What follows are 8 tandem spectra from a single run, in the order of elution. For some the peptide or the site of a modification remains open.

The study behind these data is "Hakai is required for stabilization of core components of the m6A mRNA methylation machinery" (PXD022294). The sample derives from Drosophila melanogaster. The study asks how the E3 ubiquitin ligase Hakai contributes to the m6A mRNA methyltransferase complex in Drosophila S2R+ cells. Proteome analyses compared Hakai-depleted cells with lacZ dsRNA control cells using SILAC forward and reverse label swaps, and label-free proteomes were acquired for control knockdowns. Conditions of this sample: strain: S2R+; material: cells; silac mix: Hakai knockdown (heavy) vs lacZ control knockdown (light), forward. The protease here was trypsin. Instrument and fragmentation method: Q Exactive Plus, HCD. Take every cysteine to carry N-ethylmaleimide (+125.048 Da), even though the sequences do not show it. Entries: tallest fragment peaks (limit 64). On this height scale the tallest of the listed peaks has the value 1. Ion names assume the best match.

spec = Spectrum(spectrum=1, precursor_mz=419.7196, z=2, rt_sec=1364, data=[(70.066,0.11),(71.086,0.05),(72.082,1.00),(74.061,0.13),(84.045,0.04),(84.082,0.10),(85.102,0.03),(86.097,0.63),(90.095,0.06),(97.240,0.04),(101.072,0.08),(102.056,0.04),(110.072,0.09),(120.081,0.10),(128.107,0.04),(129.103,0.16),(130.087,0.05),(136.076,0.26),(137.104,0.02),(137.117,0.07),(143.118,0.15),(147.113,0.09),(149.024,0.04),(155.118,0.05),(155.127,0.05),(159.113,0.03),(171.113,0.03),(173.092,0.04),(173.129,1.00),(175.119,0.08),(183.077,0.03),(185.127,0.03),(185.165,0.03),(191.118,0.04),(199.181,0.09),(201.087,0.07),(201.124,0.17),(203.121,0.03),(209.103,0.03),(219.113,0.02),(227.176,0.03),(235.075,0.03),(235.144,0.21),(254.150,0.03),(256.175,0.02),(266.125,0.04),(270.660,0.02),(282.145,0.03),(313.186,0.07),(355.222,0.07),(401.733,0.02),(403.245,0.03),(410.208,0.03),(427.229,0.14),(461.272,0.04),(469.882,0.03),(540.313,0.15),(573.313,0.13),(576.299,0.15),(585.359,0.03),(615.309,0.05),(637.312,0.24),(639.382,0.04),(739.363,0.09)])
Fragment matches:
y1 +K: 147.113
y4 +NSL: 461.272
y5 +D: 576.299
y6 +Y: 739.363
y1-H2O: 129.103
y1-NH3: 130.087
a2: 235.144
immonium V: 72.082
immonium K-NH3: 84.082
immonium L/I: 86.097
immonium Y: 136.076
Possible sequences:
1. VYDNSLK: moderate
Precursor neutral mass: 837.425 Da

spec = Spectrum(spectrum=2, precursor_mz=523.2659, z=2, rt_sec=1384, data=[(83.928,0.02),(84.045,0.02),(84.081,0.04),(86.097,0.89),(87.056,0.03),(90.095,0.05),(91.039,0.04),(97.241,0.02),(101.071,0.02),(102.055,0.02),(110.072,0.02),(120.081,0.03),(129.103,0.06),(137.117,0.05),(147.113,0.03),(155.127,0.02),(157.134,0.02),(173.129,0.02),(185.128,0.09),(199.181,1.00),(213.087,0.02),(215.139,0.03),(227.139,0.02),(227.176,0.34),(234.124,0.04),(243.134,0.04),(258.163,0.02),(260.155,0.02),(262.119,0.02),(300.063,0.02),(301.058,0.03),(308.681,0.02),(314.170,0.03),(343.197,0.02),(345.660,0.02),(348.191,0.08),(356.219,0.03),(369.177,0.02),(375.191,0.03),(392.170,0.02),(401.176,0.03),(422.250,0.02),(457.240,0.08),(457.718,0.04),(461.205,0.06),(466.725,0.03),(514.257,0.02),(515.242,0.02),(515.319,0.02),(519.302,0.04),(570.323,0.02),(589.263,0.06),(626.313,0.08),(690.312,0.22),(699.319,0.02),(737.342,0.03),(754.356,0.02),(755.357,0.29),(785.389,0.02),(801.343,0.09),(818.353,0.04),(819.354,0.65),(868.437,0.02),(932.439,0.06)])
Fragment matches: no assignments
Possible sequences: unidentified
Precursor neutral mass: 1044.517 Da

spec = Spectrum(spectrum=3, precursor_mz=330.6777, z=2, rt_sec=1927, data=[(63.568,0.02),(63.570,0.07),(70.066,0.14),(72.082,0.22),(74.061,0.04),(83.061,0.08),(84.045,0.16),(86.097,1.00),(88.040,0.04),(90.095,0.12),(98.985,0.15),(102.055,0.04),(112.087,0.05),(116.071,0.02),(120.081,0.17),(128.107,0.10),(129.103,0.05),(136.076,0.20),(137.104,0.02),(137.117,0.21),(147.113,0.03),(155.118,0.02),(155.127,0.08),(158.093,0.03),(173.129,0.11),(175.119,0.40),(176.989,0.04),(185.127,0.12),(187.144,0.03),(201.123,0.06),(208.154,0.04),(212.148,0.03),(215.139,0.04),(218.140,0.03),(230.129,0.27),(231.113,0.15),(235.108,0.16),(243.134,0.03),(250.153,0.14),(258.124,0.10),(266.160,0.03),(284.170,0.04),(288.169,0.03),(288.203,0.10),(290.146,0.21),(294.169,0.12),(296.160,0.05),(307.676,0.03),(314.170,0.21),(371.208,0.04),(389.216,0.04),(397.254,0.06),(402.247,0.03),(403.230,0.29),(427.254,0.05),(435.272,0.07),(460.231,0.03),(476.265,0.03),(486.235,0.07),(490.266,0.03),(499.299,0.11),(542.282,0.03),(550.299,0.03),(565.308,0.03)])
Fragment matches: no assignments
Possible sequences: no peptide assigned
Precursor neutral mass: 659.341 Da

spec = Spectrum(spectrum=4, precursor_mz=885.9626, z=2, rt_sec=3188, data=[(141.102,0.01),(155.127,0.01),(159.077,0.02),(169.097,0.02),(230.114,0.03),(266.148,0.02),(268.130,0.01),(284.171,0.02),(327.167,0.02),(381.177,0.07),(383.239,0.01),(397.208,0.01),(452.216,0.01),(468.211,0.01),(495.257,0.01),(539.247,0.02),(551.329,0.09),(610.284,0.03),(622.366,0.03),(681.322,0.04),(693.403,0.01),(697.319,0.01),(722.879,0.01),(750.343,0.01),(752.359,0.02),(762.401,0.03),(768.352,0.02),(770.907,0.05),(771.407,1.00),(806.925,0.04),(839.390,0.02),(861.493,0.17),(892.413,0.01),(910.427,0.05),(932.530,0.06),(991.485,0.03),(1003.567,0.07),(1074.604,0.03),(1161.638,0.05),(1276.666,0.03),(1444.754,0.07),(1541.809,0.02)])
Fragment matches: no assignments
Possible sequences: unidentified
Precursor neutral mass: 1769.911 Da

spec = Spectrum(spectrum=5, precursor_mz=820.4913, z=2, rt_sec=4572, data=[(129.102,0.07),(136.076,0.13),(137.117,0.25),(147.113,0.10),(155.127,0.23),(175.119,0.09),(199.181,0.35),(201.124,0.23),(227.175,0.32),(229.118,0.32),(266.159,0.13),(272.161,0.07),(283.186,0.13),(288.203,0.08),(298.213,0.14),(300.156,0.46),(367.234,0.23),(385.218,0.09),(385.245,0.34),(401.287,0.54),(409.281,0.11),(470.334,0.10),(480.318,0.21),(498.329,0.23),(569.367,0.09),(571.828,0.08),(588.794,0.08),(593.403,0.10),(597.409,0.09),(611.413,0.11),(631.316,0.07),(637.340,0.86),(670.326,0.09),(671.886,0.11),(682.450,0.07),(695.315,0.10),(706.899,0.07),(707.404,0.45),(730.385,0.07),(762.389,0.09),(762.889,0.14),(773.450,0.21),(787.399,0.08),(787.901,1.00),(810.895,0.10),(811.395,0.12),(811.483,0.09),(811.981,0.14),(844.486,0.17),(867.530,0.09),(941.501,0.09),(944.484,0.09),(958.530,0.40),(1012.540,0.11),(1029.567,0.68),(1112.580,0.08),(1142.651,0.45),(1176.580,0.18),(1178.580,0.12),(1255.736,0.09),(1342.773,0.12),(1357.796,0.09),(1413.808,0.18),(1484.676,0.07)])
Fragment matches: no assignments
Possible sequences: no confident match
Precursor neutral mass: 1638.968 Da

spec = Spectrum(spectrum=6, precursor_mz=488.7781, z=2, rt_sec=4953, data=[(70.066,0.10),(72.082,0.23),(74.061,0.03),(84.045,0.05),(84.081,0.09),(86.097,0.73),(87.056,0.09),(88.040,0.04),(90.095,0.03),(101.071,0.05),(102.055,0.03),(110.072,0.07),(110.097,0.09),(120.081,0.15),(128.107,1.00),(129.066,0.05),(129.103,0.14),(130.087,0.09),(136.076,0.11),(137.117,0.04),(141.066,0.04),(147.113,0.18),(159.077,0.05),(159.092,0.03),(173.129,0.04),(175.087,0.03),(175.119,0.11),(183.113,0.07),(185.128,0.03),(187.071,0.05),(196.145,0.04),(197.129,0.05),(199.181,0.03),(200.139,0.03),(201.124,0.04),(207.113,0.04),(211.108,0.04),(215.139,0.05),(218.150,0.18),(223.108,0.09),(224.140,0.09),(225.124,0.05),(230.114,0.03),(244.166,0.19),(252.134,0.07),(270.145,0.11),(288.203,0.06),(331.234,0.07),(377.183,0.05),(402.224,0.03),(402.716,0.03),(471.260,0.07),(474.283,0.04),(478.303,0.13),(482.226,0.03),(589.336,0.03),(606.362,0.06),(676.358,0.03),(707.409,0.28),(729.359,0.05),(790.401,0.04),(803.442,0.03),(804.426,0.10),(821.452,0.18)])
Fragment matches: no assignments
Possible sequences: no reliable match
Precursor neutral mass: 975.542 Da

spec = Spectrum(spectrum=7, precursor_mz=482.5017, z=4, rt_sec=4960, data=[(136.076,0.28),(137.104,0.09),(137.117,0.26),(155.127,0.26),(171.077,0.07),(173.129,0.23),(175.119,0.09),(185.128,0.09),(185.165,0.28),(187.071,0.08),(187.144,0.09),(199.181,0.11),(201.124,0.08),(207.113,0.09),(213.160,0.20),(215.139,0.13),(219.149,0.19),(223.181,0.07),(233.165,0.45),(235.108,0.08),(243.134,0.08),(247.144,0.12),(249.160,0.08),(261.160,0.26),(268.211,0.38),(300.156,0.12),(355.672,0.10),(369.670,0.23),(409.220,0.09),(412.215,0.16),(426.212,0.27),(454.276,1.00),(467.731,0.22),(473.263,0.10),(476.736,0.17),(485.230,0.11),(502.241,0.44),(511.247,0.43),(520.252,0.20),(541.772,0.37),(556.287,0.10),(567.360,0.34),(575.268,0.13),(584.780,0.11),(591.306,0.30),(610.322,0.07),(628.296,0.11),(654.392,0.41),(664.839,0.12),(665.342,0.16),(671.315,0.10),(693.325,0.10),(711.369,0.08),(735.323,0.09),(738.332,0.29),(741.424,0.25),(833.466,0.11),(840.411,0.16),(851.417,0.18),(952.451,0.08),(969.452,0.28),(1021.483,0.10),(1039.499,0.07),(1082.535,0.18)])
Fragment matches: no assignments
Possible sequences: unidentified
Precursor neutral mass: 1925.978 Da

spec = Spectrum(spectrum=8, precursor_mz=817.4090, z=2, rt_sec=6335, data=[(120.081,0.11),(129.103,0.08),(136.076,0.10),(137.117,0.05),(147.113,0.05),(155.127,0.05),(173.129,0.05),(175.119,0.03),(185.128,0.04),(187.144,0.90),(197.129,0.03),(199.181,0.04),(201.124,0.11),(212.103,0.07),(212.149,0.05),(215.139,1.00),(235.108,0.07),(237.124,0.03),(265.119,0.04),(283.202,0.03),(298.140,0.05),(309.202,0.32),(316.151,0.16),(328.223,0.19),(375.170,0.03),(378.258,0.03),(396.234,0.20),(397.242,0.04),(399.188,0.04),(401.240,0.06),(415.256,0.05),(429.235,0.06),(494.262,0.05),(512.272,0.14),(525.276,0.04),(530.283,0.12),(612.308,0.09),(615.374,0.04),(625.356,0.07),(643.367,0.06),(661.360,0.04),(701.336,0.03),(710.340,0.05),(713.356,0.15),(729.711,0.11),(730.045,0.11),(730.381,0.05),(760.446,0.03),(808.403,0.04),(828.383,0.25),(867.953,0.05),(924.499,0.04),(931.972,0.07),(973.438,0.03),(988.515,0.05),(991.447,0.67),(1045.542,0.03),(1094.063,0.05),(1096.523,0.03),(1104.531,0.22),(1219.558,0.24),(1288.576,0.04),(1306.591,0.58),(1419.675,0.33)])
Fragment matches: no assignments
Possible sequences: unidentified
Precursor neutral mass: 1632.803 Da